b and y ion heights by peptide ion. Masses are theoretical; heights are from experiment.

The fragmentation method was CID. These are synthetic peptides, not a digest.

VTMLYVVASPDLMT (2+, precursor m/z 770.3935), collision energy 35
251.106	11	y2
364.190	33	y3
445.248	22	b4
576.270	219	y5
608.311	143	b5
663.302	725	y6
707.380	791	b6
734.339	494	y7
806.448	263	b7
833.407	999	y8
877.485	691	b8
932.476	132	y9
964.517	154	b9
1095.539	44	y10
1176.597	11	b11
1289.681	110	b12
1420.721	22	b13

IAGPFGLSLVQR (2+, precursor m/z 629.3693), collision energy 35
303.178	70	y2
402.246	90	y3
460.272	20	y8^2
486.271	40	b5
508.798	340	y9^2
515.330	120	y4
537.309	999	y10^2
543.293	90	b6
572.827	150	y11^2
602.362	370	y5
656.377	110	b7
715.446	110	y6
743.409	20	b8
772.468	240	y7
856.493	30	b9
919.536	50	y8
955.561	40	b10
1016.589	50	y9
1073.610	130	y10
1083.620	30	b11
1144.647	20	y11

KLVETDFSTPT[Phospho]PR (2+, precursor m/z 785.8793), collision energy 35
242.186	60	b2
272.172	999	y2
341.255	110	b3
343.690	50	b6^2
369.663	80	y6^2
417.224	10	b7^2
443.197	90	y7^2
453.186	140	y3
460.740	30	b8^2
470.297	140	b4
500.710	60	y8^2
511.264	120	b9^2
550.238	529	y4
551.234	120	y9^2
559.790	50	b10^2
571.345	160	b5
615.756	120	y10^2
650.297	100	b11^2
651.286	250	y5
665.290	120	y11^2
686.372	470	b6
698.823	140	b12^2
721.832	310	y12^2
738.318	310	y6
833.440	150	b7
885.387	260	y7
920.472	160	b8
1000.414	130	y8
1021.520	370	b9
1101.461	200	y9
1230.504	70	y10
1299.587	190	b11
1329.572	200	y11
1396.640	40	b12
1442.656	100	y12

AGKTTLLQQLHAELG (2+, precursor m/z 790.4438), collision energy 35
358.208	20	b4
459.256	20	b5
526.262	110	y5
527.816	10	b10^2
572.340	90	b6
596.346	70	b11^2
631.864	140	b12^2
639.346	60	y6
685.424	160	b7
696.386	749	b13^2
726.414	70	y13^2
752.928	999	b14^2
754.925	50	y14^2
767.405	110	y7
813.483	70	b8
895.463	100	y8
941.541	60	b9
1008.547	160	y9
1054.625	120	b10
1121.631	50	y10
1191.684	60	b11
1222.679	50	y11
1262.722	30	b12
1323.727	70	y12

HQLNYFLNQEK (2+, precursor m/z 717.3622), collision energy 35
266.125	210	b2
276.155	30	y2
379.209	60	b3
404.214	30	y3
493.252	80	b4
518.257	220	y4
528.261	10	y8^2
579.788	20	b9^2
631.341	260	y5
644.309	20	b10^2
648.833	220	y10^2
656.315	150	b5
778.409	290	y6
803.383	160	b6
916.468	190	b7
941.473	190	y7
1030.510	90	b8
1055.516	390	y8
1158.569	80	b9
1168.600	999	y9
1287.612	110	b10
1296.658	200	y10

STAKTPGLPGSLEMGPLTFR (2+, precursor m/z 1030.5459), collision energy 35
388.219	60	b4
423.235	20	y3
489.267	180	b5
575.800	10	y10^2
586.320	20	b6
604.311	30	y11^2
620.333	40	b13^2
633.372	40	y5
643.341	20	b7
652.837	70	y12^2
685.853	20	b14^2
690.393	80	y6
709.379	40	y13^2
714.364	10	b15^2
756.425	190	b8
786.416	80	y15^2
821.434	100	y7
836.940	150	y16^2
853.478	20	b9
869.956	10	b18^2
900.987	60	y17^2
910.499	20	b10
936.506	30	y18^2
950.476	70	y8
987.030	60	y19^2
997.531	30	b11
1063.560	20	y9
1110.615	20	b12
1150.593	30	y10
1207.614	40	y11
1239.658	190	b13
1304.667	999	y12
1370.698	40	b14
1417.751	30	y13
1427.720	10	b15
1474.772	60	y14
1571.825	889	y15
1637.857	20	b17
1672.873	140	y16
1738.904	10	b18
1885.973	20	b19